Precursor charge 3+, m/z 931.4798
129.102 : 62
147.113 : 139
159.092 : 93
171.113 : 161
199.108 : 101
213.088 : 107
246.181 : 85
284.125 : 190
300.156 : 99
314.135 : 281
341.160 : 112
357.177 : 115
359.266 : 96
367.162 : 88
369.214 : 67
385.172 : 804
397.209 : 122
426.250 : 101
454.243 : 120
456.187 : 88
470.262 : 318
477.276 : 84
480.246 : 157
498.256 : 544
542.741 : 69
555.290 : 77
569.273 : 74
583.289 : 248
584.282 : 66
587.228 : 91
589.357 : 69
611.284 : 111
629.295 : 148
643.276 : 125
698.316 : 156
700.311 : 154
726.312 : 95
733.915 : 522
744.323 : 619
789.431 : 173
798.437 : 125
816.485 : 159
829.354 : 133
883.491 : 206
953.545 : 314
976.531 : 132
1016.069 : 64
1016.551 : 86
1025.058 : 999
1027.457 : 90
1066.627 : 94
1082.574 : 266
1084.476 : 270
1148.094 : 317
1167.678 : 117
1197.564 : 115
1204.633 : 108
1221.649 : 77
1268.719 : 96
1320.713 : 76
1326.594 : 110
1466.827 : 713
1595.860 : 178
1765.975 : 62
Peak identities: 129.102 y1-H2O, 147.113 y1, 159.092 Imm-W, 171.113 a2, 199.108 b2, 213.088 PD internal, 246.181 y2, 284.125 PDA internal, 300.156 DAI internal, 314.135 b3, 341.160 PWG internal, 357.177 a4, 359.266 y3, 367.162 b4-H2O, 385.172 b4, 397.209 PDAI internal, 454.243 PWGI internal, 456.187 DPWG internal, 470.262 a5, 477.276 y8(2+), 480.246 b5-H2O, 498.256 b5, 583.289 PWGIE internal, 589.357 y5, 611.284 b6-H2O, 629.295 b6, 643.276 PDAIMD internal, 726.312 b7-H2O, 733.915 y13(2+), 744.323 b7, 789.431 y14-H2O(2+), 798.437 y14(2+), 816.485 y7, 883.491 y16(2+), 953.545 y8, 976.531 y17(2+), 1016.551 y18-NH3(2+), 1025.058 y18(2+), 1027.457 b9, 1066.627 y9, 1082.574 y19(2+), 1084.476 b10, 1148.094 y20(2+), 1167.678 y10, 1197.564 b11, 1204.633 y21(2+), 1268.719 y11, 1326.594 b12, 1466.827 y13, 1595.860 y14, 1765.975 y16
Proposed peptide: TPDAIMDPWGIEPTTTIHNLTELVK
P(correct): 0.98
Modifications: none
Chemical formula: C125H198N30O40S
Theoretical neutral mass: 2791.4102 Da
From protein: Haloacid dehalogenase, type II (Celly_0377, F0RI86)
Position in protein: 196-220
Order not fixed by the main ion series: T1-P2, P13-T14, N19-L20, T21-E22

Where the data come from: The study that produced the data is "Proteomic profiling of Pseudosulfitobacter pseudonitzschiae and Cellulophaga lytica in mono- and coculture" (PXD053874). Species listed for the study: Cellulophaga lytica and Pseudosulfitobacter pseudonitzschiae. Experimental condition: material: cells from agar colonies; medium: RMAR agar (1.2% agar). The peptides come from proteins digested with trypsin. Which instrument and fragmentation? Orbitrap Exploris 480 and HCD.